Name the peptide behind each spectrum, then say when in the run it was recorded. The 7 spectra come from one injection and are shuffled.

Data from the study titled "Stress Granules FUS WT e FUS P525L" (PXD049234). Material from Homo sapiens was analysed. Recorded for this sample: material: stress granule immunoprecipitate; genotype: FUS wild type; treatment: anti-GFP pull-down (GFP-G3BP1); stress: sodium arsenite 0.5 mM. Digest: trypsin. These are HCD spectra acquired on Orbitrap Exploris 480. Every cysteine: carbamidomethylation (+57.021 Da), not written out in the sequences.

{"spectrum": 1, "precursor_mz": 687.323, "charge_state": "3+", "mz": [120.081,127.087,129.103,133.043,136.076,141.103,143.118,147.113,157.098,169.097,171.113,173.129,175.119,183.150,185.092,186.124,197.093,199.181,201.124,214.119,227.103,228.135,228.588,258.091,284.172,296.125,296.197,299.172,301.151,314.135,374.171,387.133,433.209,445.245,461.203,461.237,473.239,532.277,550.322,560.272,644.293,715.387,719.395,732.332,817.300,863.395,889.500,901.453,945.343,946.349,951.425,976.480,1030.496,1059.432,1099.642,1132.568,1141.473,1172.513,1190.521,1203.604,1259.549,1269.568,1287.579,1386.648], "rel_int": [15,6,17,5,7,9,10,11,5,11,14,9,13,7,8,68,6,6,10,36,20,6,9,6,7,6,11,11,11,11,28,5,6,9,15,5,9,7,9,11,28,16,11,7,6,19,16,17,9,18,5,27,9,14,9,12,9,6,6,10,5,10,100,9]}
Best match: NVSPEFVPCEGEGGFGLHK [very strong, 99%]
Ion assignments:
* 120.08 = immonium F
* 129.10 = y1-18
* 133.04 = immonium C(cam)
* 143.12 = int(GL-28)
* 147.11 = y1
* 157.10 = int(SP-28)
* 171.11 = int(GL)
* 185.09 = int(SP)
* 186.12 = a2
* 197.09 = b2-17
* 214.12 = b2
* 227.10 = int(PE)
* 258.09 = int(PC)
* 284.17 = y2
* 296.13 = int(SPE-18)
* 301.15 = b3
* 314.14 = int(SPE)
* 374.17 = int(PEF)
* 387.13 = int(PCE)
* 461.20 = int(SPEF)
* 473.24 = int(PEFV)
* 644.29 = y12(2+)
* 715.39 = y7
* 901.45 = y9
* 1030.50 = y10
* 1172.51 = y11-18
* 1190.52 = y11
* 1269.57 = y12-18
* 1287.58 = y12
* 1386.65 = y13
RT: 28.7 min

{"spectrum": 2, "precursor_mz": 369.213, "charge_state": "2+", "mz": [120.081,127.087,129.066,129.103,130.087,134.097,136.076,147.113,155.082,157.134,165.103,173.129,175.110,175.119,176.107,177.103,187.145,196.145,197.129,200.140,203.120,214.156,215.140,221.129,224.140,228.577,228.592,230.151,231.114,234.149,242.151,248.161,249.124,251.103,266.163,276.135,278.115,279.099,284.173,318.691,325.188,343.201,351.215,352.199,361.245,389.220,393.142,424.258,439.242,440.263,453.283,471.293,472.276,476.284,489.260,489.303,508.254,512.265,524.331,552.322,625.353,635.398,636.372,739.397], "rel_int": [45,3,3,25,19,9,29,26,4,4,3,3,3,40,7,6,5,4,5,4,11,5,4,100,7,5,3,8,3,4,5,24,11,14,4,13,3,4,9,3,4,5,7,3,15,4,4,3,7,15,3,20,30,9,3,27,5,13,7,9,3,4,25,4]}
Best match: AGFTITK [strong, 85%]
Ion assignments:
* 120.08 = immonium F
* 129.07 = b2
* 129.10 = y1-18
* 130.09 = y1-17
* 147.11 = y1
* 230.15 = y2-18
* 248.16 = y2
* 276.14 = b3
* 361.25 = y3
RT: 19.2 min

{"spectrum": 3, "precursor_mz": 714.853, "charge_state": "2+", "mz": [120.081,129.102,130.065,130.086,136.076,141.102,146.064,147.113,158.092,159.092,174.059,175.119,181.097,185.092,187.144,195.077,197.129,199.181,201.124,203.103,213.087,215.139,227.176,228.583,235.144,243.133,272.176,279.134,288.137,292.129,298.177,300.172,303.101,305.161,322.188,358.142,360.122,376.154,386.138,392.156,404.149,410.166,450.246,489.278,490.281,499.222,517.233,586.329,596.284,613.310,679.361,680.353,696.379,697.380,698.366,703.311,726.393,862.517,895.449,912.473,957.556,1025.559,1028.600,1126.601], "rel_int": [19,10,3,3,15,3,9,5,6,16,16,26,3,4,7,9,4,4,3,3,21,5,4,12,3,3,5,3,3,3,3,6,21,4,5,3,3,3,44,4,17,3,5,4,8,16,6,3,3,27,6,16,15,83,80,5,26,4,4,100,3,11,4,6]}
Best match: (+42.01)-METIWIYQFR [very strong, 99%]
Ion assignments:
* 120.08 = immonium F
* 136.08 = immonium Y
* 146.06 = a1
* 158.09 = y1-17
* 159.09 = immonium W
* 174.06 = b1
* 175.12 = y1
* 187.14 = int(TI-28)
* 197.13 = int(TI-18)
* 215.14 = int(TI)
* 272.18 = int(IW-28)
* 292.13 = int(YQ)
* 300.17 = int(IW)
* 303.10 = b2
* 305.16 = y2-17
* 322.19 = y2
* 376.15 = a3
* 386.14 = b3-18
* 404.15 = b3
* 450.25 = y3
* 499.22 = b4-18
* 517.23 = b4
* 596.28 = y4-17
* 613.31 = y4
* 703.31 = b5
* 726.39 = y5
* 895.45 = y6-17
* 912.47 = y6
* 1025.56 = y7
* 1126.60 = y8
RT: 44.6 min

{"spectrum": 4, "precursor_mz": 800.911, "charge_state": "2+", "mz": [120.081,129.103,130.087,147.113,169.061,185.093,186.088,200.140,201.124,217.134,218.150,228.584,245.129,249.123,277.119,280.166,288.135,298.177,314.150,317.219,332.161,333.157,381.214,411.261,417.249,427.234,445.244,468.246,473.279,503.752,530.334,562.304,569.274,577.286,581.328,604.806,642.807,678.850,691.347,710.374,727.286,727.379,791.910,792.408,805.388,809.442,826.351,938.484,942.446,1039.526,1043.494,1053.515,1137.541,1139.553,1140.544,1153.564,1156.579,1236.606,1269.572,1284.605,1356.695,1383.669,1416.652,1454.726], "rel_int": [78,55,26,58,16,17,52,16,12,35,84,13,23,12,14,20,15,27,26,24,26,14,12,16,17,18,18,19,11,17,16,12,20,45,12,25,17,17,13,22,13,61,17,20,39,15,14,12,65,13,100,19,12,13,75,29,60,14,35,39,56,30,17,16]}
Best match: FPSLLTHNENMVAK [very strong, 99%]
Ion assignments:
* 120.08 = immonium F
* 129.10 = y1-18
* 130.09 = y1-17
* 147.11 = y1
* 185.09 = int(PS)
* 200.14 = y2-18
* 201.12 = y2-17
* 217.13 = a2
* 218.15 = y2
* 245.13 = b2
* 280.17 = int(PSL-18)
* 298.18 = int(PSL)
* 314.15 = b3-18
* 317.22 = y3
* 332.16 = b3
* 411.26 = int(PSLL)
* 417.25 = a4
* 427.23 = b4-18
* 445.24 = b4
* 562.30 = y5
* 577.29 = b10(2+)
* 642.81 = b11(2+)
* 678.85 = y12(2+)
* 691.35 = y6
* 727.38 = y13(2+)
* 791.91 = parent-18(2+)
* 792.41 = parent-18(2+) 13C
* 805.39 = y7
* 942.45 = y8
* 1039.53 = b9
* 1043.49 = y9
* 1139.55 = y10-17
* 1153.56 = b10
* 1156.58 = y10
* 1284.61 = b11
* 1356.70 = y12
* 1383.67 = b12
RT: 27.0 min

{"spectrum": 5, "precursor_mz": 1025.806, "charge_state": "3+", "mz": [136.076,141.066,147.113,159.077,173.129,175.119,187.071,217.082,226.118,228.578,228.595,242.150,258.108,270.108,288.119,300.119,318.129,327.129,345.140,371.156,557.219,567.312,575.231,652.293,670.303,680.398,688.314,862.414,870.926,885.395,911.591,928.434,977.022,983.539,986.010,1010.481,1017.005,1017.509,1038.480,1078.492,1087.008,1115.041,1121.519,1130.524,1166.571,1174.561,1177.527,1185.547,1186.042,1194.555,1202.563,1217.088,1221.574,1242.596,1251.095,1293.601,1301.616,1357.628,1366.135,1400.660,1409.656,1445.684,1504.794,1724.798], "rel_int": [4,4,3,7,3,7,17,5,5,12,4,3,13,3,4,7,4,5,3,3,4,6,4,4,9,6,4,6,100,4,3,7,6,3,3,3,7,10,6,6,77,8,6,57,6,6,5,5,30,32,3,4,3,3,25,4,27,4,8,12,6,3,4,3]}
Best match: GEASETLQSPGYDPSRPESFFQQSFQR [very strong, 99%]
Ion assignments:
* 136.08 = immonium Y
* 159.08 = a2
* 175.12 = y1
* 187.07 = b2
* 217.08 = int(SE)
* 242.15 = int(LQ)
* 258.11 = b3
* 270.11 = int(EAS-18)
* 288.12 = int(EAS)
* 300.12 = int(DPS)
* 318.13 = int(SET)
* 327.13 = b4-18
* 345.14 = b4
* 557.22 = b6-18
* 575.23 = b6
* 670.30 = b7-18
* 688.31 = b7
* 862.41 = y14-17(2+)
* 870.93 = y14(2+)
* 885.40 = b9-18
* 928.43 = y15(2+)
* 1038.48 = y17(2+)
* 1078.49 = y18-17(2+)
* 1087.01 = y18(2+)
* 1121.52 = y19-18(2+)
* 1130.52 = y19(2+)
* 1174.56 = y9
* 1185.55 = y20-18(2+)
* 1186.04 = y20-17(2+)
* 1194.56 = y20(2+)
* 1251.10 = y21(2+)
* 1301.62 = y22(2+)
* 1357.63 = y23-17(2+)
* 1366.14 = y23(2+)
* 1400.66 = y11
* 1409.66 = y24(2+)
RT: 32.9 min

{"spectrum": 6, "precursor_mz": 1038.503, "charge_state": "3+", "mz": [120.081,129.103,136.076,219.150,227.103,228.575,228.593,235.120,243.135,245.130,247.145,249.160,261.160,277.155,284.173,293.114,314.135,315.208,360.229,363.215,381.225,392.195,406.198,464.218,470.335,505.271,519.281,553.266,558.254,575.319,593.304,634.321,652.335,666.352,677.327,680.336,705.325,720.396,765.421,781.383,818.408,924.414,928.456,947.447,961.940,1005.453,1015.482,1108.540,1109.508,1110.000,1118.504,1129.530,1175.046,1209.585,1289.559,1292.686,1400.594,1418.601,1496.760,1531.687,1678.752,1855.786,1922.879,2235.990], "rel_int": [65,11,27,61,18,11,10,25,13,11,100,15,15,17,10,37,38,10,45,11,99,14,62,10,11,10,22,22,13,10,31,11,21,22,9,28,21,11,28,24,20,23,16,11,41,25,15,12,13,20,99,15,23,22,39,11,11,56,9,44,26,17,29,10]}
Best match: VFLYELLPESPFFLECNSFTSPDPHK [very strong, 99%]
Ion assignments:
* 120.08 = immonium F
* 129.10 = y1-18
* 136.08 = immonium Y
* 219.15 = a2
* 227.10 = int(PE)
* 235.12 = int(PH)
* 243.14 = int(EL)
* 245.13 = int(PF)
* 247.15 = b2
* 249.16 = int(LY-28)
* 261.16 = int(FL)
* 277.16 = int(LY)
* 284.17 = y2
* 293.11 = int(YE)
* 314.14 = int(PES)
* 360.23 = b3
* 363.22 = y3-18
* 381.23 = y3
* 392.20 = int(PFF)
* 406.20 = int(LYE)
* 519.28 = int(LYEL)
* 553.27 = int(FLYE)
* 558.25 = int(PESPF)
* 593.30 = y5
* 634.32 = b5-18
* 652.34 = b5
* 680.34 = y6
* 705.33 = int(PESPFF)
* 765.42 = b6
* 781.38 = y7
* 928.46 = y8
* 961.94 = y16(2+)
* 1005.45 = y17(2+)
* 1015.48 = y9
* 1109.51 = y19-18(2+)
* 1110.00 = y19-17(2+)
* 1118.50 = y19(2+)
* 1129.53 = y10
* 1175.05 = y20(2+)
* 1289.56 = y11
* 1400.59 = y12-18
* 1418.60 = y12
* 1531.69 = y13
* 1678.75 = y14
* 1922.88 = y16
* 2235.99 = y19
RT: 44.2 min

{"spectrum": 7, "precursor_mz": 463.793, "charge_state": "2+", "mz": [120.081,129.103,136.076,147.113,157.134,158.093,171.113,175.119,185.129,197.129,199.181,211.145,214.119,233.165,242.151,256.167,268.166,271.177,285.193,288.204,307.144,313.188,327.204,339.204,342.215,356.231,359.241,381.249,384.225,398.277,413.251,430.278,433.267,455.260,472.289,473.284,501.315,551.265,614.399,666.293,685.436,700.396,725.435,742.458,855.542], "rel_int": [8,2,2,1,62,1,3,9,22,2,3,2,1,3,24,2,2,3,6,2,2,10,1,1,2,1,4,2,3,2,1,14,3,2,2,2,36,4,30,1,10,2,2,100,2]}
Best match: ALGALAAALR [very strong, 99%]
Ion assignments:
* 157.13 = a2
* 158.09 = y1-17
* 171.11 = int(LG)
* 175.12 = y1
* 185.13 = b2
* 214.12 = int(AAA)
* 242.15 = b3
* 256.17 = int(ALA)
* 271.18 = y2-17
* 285.19 = a4
* 288.20 = y2
* 313.19 = b4
* 327.20 = int(ALAA)
* 342.22 = y3-17
* 359.24 = y3
* 413.25 = y4-17
* 430.28 = y4
* 501.32 = y5
* 614.40 = y6
* 685.44 = y7
* 725.44 = y8-17
* 742.46 = y8
* 855.54 = y9
RT: 29.0 min